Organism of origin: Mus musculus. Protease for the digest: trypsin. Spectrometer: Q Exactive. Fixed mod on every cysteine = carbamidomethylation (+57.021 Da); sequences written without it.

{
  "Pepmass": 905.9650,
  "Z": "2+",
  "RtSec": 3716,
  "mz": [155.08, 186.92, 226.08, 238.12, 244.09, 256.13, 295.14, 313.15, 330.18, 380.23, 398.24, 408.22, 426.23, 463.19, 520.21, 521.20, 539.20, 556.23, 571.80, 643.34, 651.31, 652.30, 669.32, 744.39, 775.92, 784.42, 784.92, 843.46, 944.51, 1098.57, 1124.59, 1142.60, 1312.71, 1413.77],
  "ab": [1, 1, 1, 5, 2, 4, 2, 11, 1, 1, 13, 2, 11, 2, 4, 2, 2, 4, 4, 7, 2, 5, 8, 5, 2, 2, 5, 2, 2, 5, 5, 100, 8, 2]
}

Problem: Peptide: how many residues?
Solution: It contains 17 residues.

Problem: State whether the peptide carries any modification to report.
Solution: Negative.

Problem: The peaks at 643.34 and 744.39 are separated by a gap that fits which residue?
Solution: The spacing comes out at 101.05. That corresponds to threonine (T), residue mass 101.05.

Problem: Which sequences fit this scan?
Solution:
* ENPGTGIPTTVTPEIER - 99%

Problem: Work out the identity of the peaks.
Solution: y5 (643.34), y6 (744.39), y7 (843.46), y8 (944.51), y10 (1142.60), y10(2+) (571.80), y12 (1312.71), y13 (1413.77), y15(2+) (784.42), b2 (244.09), b6 (556.23), b7 (669.32), y10-H2O (1124.59), b2-H2O (226.08), b6-NH3 (539.20), b7-H2O (651.31), b7-NH3 (652.30), a3 (313.15), int. PG (155.08), int. PGT-H2O (238.12), int. PGT (256.13), int. PGTGI (426.23)

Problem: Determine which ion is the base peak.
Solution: m/z 1142.60: y10, the last 10 residues (PTTVTPEIER), charge 1+.

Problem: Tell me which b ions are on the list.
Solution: b2, b6 and b7.

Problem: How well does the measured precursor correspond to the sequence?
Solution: The mass error is +2.5 ppm, as the calculated m/z is 905.9627.

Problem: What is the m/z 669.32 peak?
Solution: m/z 669.32 = b7; the first 7 residues (ENPGTGI), charge 1+.